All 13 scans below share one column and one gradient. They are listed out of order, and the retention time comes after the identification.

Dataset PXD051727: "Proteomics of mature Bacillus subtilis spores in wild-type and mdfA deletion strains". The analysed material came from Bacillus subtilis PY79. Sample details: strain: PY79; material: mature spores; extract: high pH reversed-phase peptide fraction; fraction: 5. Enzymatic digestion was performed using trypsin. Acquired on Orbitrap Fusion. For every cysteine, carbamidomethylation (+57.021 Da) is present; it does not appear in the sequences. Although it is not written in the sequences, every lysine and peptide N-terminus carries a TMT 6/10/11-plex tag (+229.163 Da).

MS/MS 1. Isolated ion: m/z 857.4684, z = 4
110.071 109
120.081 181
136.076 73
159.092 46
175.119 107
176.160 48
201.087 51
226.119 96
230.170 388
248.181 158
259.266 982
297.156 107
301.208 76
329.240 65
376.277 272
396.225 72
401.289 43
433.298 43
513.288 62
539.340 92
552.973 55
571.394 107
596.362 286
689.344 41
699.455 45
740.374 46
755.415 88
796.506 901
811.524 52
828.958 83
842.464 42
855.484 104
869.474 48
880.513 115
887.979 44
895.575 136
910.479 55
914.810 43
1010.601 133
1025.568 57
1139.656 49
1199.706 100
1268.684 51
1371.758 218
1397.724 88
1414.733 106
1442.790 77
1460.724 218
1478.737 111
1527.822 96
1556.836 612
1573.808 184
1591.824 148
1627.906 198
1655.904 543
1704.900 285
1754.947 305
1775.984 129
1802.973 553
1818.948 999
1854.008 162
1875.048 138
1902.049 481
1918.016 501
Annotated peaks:
110.071  imm H
136.076  imm Y
175.119  y1
230.170  whole tag
297.156  int(PQA)
329.240  b1
396.225  int(VPQA)
401.289  y3
571.394  y5
689.344  b9^2
699.455  y6
755.415  y14^2
796.506  y7
855.484  b5
895.575  y8
1010.601  y9
1139.656  y10
1268.684  y11
1414.733  b10-CH4SO
1460.724  b10-H2O
1478.737  b10
1527.822  b11-CH4SO
1573.808  b11-H2O
1591.824  b11
1704.900  b12
1754.947  b13-CH4SO
1818.948  b13
1854.008  b14-CH4SO
1918.016  b14
Match: VYTYVM[+15.9949]HTHTLLNVVAAEEDVPQAVLIR
Confidence: fairly high
Not ruled out: none
Likely co-fragmented peptide: APDSEIKGDANVFVFPSLEAGNIGYK/4 at m/z 857.23, with y1 376.277, b3 513.288, y2 539.340, y3 596.362, y6 880.513, b7 1199.706, b9 1371.758, b10 1442.790, b11 1556.836, b12 1655.904, b13 1802.973, b14 1902.049
Retention time: 92.4 min

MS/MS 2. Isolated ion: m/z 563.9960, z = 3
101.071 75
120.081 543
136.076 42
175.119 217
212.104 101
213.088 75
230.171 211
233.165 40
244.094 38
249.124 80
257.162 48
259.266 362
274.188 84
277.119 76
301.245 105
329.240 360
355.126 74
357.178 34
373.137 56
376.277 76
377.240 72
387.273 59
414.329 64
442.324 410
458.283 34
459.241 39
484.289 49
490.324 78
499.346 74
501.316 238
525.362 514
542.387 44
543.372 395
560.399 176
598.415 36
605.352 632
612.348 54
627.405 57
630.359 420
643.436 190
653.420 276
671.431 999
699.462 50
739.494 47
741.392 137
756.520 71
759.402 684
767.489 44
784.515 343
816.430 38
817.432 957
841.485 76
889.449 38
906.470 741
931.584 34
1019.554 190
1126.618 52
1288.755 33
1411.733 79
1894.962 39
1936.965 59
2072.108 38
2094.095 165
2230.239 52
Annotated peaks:
101.071  imm Q
120.081  imm F
175.119  y1
230.171  whole tag
244.094  int(EN)
249.124  int(FE-CO)
257.162  y2-NH3
274.188  y2
277.119  int(FE)
301.245  a1
329.240  b1
355.126  int(EEN-H2O)
357.178  int(ENL)
373.137  int(EEN)
387.273  y3
414.329  a2
442.324  b2
484.289  y4-NH3
501.316  y4
525.362  b3-H2O
543.372  b3
612.348  y5-H2O
630.359  y5
643.436  a4
653.420  b4-H2O
671.431  b4
741.392  y6-H2O
756.520  a5
759.402  y6
767.489  b5-NH3
784.515  b5
889.449  y7-NH3
906.470  y7
931.584  b6
1019.554  y8
Match: VITQLFEENLVR
Confidence: high
Not ruled out: none
Retention time: 92.8 min

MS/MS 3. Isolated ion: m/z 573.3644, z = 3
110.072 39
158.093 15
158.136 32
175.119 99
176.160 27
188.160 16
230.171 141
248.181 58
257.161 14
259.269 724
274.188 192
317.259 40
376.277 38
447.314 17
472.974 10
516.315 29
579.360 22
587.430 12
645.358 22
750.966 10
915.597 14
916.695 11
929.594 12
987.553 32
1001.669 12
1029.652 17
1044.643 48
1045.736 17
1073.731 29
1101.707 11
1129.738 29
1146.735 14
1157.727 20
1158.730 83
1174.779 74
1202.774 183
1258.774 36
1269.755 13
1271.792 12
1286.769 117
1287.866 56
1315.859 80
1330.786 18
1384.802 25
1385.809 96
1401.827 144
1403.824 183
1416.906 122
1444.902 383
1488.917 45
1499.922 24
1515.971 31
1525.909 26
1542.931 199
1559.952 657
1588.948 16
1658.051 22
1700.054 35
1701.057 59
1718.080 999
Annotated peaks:
158.093  y1-NH3
175.119  y1
230.171  whole tag
257.161  y2-NH3
274.188  y2
516.315  y4
587.430  b1
645.358  y5
916.695  a2
1045.736  a3
1073.731  b3
1174.779  a4
1202.774  b4
1287.866  a5
1315.859  b5
1416.906  a6
1444.902  b6
1718.080  precursor
Match: KKEEIEVR
Confidence: high
Not ruled out: none
Retention time: 31.0 min

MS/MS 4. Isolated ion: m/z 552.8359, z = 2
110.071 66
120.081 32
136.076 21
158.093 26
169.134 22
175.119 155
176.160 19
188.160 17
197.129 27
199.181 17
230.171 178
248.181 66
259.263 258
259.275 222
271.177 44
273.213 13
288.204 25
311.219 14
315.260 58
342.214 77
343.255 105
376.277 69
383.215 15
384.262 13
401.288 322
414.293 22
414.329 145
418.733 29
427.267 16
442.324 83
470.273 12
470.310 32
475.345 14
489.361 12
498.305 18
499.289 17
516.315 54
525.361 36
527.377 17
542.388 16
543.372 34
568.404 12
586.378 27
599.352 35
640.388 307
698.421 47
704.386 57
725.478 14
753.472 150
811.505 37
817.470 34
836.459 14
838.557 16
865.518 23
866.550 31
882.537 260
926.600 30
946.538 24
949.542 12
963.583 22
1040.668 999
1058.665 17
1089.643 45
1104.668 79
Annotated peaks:
158.093  y1-NH3
175.119  y1
230.171  whole tag
271.177  y2-NH3
288.204  y2
315.260  a1
343.255  b1
384.262  y3-NH3
401.288  y3
414.329  a2
442.324  b2
498.305  y4-H2O
499.289  y4-NH3
516.315  y4
525.361  b3-CH4SO
599.352  y5-CH4SO
640.388  b4-CH4SO
698.421  y6-CH4SO
704.386  b4
753.472  b5-CH4SO
817.470  b5
1104.668  precursor
Match: LVM[+15.9949]DLIR
Confidence: high
Not ruled out: none
Retention time: 60.0 min

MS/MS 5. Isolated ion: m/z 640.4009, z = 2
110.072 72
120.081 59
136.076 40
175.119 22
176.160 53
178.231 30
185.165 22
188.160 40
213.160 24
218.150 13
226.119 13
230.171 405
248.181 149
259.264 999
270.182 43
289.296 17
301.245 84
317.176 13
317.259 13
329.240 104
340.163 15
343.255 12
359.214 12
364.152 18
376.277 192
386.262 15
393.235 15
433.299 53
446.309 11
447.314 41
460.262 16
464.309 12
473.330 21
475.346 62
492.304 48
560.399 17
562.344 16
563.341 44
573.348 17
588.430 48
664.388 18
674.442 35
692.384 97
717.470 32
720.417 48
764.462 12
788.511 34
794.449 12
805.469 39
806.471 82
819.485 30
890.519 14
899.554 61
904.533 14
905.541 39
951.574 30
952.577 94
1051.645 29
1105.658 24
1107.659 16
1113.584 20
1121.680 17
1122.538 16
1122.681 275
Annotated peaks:
136.076  imm Y
230.171  whole tag
301.245  a1
329.240  b1
364.152  int(YAE)
376.277  y1
464.309  a2
475.346  y2
492.304  b2
563.341  b3
588.430  y3
664.388  a4
692.384  b4
717.470  y4
788.511  y5
805.469  b5
904.533  b6
951.574  y6
Match: VYAELVK
Confidence: fairly high
Not ruled out: none
Retention time: 58.1 min

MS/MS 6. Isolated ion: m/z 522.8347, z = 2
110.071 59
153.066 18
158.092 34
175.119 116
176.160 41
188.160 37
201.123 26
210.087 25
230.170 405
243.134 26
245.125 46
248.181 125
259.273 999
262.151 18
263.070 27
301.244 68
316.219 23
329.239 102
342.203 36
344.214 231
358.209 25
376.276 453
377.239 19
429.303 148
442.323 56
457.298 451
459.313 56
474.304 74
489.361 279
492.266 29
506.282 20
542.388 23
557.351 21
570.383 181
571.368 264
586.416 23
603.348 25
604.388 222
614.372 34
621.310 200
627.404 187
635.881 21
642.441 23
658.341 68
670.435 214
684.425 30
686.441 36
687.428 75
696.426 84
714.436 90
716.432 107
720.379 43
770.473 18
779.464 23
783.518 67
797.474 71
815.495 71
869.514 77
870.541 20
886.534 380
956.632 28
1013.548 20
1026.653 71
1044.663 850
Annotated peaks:
158.092  y1-NH3
175.119  y1
230.170  whole tag
245.125  y2-NH3
262.151  y2
301.244  a1
329.239  b1
358.209  y3-NH3
442.323  b2
474.304  y4
571.368  b3
603.348  y5
642.441  a4
670.435  b4
716.432  y6
783.518  b5
1044.663  precursor
Match: VIEVLSR
Confidence: high
Not ruled out: none
Retention time: 53.6 min

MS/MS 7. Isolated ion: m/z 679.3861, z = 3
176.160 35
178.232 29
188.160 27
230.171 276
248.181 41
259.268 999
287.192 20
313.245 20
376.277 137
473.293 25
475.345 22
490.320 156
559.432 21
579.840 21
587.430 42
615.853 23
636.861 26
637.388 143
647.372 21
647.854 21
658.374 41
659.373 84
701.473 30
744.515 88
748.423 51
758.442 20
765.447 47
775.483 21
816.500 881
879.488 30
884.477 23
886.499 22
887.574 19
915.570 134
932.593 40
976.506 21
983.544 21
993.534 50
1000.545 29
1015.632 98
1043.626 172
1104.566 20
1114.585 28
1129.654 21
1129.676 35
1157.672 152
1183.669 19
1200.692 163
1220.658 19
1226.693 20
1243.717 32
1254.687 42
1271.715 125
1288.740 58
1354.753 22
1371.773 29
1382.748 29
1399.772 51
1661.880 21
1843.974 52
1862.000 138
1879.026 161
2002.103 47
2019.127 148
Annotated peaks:
230.171  whole tag
376.277  y1
473.293  y2-NH3
490.320  y2
559.432  a1
587.430  b1
637.388  y3
701.473  b2
748.423  y4-NH3
765.447  y4
816.500  b3
879.488  y5
887.574  a4
915.570  b4
976.506  y6-NH3
993.534  y6
1015.632  a5
1043.626  b5
1104.566  y7-NH3
1129.676  a6
1157.672  b6
1220.658  y8
1243.717  a7
1254.687  b7-NH3
1271.715  b7
1371.773  a8
1382.748  b8-NH3
1399.772  b8
Match: KNDVQNNQFNK
Confidence: high
Not ruled out: none
Retention time: 33.0 min

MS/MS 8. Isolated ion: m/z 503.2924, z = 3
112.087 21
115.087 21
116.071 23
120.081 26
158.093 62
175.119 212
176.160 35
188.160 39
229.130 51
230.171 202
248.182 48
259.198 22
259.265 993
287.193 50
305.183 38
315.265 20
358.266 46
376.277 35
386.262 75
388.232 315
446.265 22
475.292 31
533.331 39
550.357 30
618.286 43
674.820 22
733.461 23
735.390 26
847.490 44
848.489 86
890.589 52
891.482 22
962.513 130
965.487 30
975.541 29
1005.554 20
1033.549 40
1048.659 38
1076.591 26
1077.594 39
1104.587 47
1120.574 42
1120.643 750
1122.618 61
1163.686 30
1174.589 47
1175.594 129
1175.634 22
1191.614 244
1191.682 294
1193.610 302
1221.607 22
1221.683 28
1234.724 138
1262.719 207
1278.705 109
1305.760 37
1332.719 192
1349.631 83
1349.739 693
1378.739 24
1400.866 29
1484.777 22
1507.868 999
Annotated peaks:
112.087  imm R-NH3
120.081  imm F
158.093  y1-NH3
175.119  y1
229.130  y2-NH3
230.171  whole tag
259.198  a1
287.193  b1
358.266  a2
386.262  b2
388.232  y4
533.331  b3
618.286  y6
735.390  int(FKDD)
890.589  b4
975.541  y7
1120.643  b6
1122.618  y8
1163.686  a7
1191.682  b7
1221.683  y9
1234.724  a8
1262.719  b8
1507.868  precursor
Match: GVFKDDAAAR
Confidence: high
Not ruled out: none
Retention time: 34.0 min

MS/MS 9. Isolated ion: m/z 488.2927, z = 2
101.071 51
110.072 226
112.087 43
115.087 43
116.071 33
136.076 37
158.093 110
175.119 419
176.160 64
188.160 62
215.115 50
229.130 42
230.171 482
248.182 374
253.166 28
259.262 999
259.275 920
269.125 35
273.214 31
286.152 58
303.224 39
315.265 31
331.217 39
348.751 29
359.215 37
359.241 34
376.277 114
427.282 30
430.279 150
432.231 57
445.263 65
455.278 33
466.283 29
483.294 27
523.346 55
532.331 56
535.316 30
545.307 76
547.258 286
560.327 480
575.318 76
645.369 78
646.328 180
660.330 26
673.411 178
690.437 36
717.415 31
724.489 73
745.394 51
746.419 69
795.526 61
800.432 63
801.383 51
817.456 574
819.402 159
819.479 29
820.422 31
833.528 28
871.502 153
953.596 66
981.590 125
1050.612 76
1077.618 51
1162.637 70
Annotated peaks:
101.071  imm Q
112.087  imm R-NH3
158.093  y1-NH3
175.119  y1
230.171  whole tag
286.152  y2-NH3
303.224  a1
331.217  b1
532.331  a4
560.327  b4
645.369  y6
673.411  b5
Match: TSAALQR
Confidence: fairly high
Not ruled out: none
Likely co-fragmented peptide: SDDVVGR/2 at m/z 488.77, with y4 430.279, b2 432.231, y5 545.307, b3 547.258, b4 646.328, y6 660.330, b5 745.394
Retention time: 17.2 min

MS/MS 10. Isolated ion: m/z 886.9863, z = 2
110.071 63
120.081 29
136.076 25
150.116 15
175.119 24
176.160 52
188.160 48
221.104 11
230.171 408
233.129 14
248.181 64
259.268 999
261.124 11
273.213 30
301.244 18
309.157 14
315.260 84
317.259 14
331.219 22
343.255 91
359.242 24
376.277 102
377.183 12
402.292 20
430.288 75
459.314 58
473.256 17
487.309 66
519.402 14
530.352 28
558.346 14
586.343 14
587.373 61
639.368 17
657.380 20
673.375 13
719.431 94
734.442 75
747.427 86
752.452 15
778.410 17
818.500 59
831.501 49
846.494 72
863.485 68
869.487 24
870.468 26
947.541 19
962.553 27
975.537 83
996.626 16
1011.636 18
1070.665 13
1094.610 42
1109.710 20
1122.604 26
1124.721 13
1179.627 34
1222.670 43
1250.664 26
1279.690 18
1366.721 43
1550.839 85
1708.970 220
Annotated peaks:
120.081  imm F
136.076  imm Y
230.171  whole tag
315.260  a1
343.255  b1
376.277  y1
402.292  a2
430.288  b2
459.314  a3
487.309  b3
530.352  y3-CH4SO
587.373  y4-CH4SO
719.431  a5
734.442  y5-CH4SO
747.427  b5
818.500  a6
846.494  b6
863.485  y6-CH4SO
947.541  a7
962.553  y7-CH4SO
975.537  b7
1094.610  a8
1122.604  b8
1179.627  b9
1222.670  a10
1250.664  b10
1279.690  y10-CH4SO
1366.721  y11-CH4SO
Match: LSGPYVEFGAM[+15.9949]K
Confidence: high
Not ruled out: none
Retention time: 67.1 min

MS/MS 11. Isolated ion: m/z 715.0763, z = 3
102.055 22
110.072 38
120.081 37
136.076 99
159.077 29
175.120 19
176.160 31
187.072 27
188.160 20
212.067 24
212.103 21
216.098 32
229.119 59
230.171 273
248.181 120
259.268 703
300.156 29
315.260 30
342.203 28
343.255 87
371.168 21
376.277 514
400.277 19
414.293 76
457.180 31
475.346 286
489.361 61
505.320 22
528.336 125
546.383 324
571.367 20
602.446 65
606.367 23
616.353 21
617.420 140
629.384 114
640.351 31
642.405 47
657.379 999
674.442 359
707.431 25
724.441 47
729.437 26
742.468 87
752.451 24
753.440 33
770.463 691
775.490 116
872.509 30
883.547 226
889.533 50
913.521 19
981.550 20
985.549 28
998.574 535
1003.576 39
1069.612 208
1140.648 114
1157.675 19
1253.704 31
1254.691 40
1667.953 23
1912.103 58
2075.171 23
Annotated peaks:
102.055  imm E
159.077  int(TG)
187.072  int(DA)
216.098  int(NT)
229.119  int(LD)
230.171  whole tag
300.156  int(LDA)
315.260  a1
342.203  int(ILD)
343.255  b1
371.168  int(AANN)
376.277  y1
414.293  b2
475.346  y2
528.336  b3
546.383  y3
617.420  y4
629.384  a4
640.351  b4-NH3
657.379  b4
674.442  y5
742.468  a5
752.451  b5-H2O
753.440  b5-NH3
770.463  b5
775.490  y6
872.509  y7-NH3
883.547  b6
889.533  y7
981.550  b7-NH3
998.574  b7
1003.576  y8
1069.612  b8
1140.648  b9
1254.691  b10
Match: LANEILDAANNTGAAVK
Confidence: high
Not ruled out: none
Retention time: 79.4 min

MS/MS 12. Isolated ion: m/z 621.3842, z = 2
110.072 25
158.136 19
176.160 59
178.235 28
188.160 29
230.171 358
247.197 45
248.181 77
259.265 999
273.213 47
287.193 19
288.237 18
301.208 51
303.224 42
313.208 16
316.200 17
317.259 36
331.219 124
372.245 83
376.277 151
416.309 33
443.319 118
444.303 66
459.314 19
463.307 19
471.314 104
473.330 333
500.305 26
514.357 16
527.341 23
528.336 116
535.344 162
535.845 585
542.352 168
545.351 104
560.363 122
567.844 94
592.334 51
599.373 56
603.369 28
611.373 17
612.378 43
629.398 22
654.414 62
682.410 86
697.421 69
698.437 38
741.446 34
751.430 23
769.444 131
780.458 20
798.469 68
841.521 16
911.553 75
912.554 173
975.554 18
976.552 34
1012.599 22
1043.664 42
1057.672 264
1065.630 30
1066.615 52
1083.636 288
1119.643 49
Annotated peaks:
110.072  imm H
230.171  whole tag
303.224  a1
331.219  b1
376.277  y1
416.309  a2
444.303  b2
473.330  y2
527.341  b3-H2O
542.352  y3-H2O
545.351  b3
560.363  y3
612.378  precursor-H2O^2
654.414  a4
682.410  b4
697.421  y4
741.446  a5
751.430  b5-H2O
769.444  b5
780.458  y5-H2O
798.469  y5
911.553  y6
Match: TITHSPK
Confidence: high
Not ruled out: none
Retention time: 21.6 min

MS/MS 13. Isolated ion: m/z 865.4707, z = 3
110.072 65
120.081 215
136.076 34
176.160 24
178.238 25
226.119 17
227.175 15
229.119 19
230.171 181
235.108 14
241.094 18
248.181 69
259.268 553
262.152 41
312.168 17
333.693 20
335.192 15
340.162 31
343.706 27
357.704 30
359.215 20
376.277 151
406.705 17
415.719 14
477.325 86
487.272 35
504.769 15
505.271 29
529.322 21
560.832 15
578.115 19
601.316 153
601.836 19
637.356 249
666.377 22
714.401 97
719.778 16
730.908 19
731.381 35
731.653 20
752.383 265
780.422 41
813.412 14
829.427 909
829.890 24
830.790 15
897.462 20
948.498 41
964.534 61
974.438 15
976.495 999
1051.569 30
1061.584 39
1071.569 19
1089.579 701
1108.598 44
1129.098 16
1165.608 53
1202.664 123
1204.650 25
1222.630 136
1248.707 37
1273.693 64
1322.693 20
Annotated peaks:
120.081  imm F
227.175  int(LL)
229.119  int(ID)
230.171  whole tag
359.215  b1
376.277  y1
477.325  y2
487.272  b2
601.316  b3
637.356  y3
714.401  b4
752.383  y4
829.427  b5
948.498  a6
964.534  y6
976.495  b6
1051.569  y7
1061.584  a7
1071.569  b7-H2O
1089.579  b7
1108.598  y8
1165.608  y9
1202.664  b8
1222.630  y10
1273.693  b9
Match: EQNIDFLLAVGGGSVIDCTK
Confidence: high
Not ruled out: none
Retention time: 96.7 min